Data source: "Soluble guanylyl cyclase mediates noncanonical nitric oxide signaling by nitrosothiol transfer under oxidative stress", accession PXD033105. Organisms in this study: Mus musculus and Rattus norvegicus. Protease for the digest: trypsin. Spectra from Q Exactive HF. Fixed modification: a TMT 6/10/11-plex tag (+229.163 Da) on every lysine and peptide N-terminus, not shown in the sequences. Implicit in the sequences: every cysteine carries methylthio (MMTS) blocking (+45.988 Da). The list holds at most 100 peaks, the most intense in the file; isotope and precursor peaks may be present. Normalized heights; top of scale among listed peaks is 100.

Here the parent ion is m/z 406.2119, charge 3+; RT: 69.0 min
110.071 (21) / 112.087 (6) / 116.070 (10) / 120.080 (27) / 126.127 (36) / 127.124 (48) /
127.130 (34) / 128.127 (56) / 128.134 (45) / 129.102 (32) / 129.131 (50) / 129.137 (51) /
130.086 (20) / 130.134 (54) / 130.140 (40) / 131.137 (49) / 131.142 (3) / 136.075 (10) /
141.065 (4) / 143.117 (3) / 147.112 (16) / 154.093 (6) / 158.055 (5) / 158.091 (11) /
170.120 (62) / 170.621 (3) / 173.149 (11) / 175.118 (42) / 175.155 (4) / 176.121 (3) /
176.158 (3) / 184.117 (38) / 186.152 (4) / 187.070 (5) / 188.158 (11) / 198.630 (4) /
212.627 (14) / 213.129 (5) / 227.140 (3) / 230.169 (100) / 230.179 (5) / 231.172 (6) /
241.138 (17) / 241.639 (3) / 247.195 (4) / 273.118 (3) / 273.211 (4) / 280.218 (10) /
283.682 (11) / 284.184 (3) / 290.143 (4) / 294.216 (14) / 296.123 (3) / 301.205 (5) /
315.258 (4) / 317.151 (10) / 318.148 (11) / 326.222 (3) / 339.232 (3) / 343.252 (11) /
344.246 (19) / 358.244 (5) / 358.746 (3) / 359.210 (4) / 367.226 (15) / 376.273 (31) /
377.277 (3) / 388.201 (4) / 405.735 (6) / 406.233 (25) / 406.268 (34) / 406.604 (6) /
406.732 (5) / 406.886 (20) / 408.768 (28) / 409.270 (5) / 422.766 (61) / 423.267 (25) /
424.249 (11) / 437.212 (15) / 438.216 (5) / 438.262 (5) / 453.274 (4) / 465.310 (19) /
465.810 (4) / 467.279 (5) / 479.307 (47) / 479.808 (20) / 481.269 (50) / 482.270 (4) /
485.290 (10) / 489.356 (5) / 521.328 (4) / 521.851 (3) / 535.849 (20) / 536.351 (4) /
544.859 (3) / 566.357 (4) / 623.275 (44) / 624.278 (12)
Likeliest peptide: HGGLGEFDR, 99%
Modifications: only the fixed ones
Calculated mass: 1215.6199 Da
Intensity explained: 55%
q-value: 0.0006
Protein: Xin actin-binding repeat-containing protein 2 (Xirp2, Q71LX6)
Taxon: Rattus norvegicus
Explained peaks:
175.118 → y1
290.143 → y2
437.212 → y3
623.275 → y5
367.226 → b1
184.117 → b1(2+)
424.249 → b2
212.627 → b2(2+)
481.269 → b3
241.138 → b3(2+)
158.091 → y1-NH3
273.118 → y2-NH3
339.232 → a1
453.274 → a3
110.071 → immonium H
112.087 → immonium R-NH3
120.080 → immonium F
230.169 → tag ion
126.127 → reporter
127.124 → reporter
127.130 → reporter
128.127 → reporter
128.134 → reporter
129.131 → reporter
129.137 → reporter
130.134 → reporter
130.140 → reporter
131.137 → reporter
131.142 → reporter
176.121 → y1 M+1
213.129 → b2(2+) M+1
231.172 → tag ion M+1
241.639 → b3(2+) M+1
438.216 → y3 M+1
482.270 → b3 M+1
624.278 → y5 M+1